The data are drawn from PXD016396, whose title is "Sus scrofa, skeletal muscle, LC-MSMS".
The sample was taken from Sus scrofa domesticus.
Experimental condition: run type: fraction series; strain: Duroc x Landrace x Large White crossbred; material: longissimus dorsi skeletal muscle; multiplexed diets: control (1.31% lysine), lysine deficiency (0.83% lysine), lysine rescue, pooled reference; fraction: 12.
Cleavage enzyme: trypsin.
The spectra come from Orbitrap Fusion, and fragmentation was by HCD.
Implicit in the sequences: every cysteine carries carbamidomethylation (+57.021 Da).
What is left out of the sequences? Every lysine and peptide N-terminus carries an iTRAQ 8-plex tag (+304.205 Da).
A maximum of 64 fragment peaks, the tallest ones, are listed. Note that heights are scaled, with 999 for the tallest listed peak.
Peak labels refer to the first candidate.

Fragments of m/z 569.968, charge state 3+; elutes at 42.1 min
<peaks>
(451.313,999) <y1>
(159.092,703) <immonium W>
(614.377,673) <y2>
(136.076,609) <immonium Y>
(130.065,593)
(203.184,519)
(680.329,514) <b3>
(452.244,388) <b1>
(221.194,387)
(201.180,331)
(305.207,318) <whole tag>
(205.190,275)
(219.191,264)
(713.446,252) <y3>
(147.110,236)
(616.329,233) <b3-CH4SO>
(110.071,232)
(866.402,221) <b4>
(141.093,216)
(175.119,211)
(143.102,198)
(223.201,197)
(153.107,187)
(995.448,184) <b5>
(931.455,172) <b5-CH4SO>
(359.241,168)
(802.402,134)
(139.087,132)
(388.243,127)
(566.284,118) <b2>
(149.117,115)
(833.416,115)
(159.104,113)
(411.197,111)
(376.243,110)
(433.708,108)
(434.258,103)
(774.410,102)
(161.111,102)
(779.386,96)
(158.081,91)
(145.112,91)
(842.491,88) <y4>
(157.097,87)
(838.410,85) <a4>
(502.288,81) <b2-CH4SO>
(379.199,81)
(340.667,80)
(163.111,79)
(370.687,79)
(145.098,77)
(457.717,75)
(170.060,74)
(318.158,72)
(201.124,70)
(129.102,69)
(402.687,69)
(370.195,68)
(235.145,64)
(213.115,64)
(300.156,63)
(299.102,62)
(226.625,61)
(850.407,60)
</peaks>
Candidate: M[Oxidation]NNWEVYK [0.99]
Modifications: oxidation on M1; Elemental formula: C63[13C]14H118N18[15N]2O21S; Matched intensity: 45%; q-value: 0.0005; Measured neutral mass: 1706.882 Da; Specificity: one end was not made by the enzyme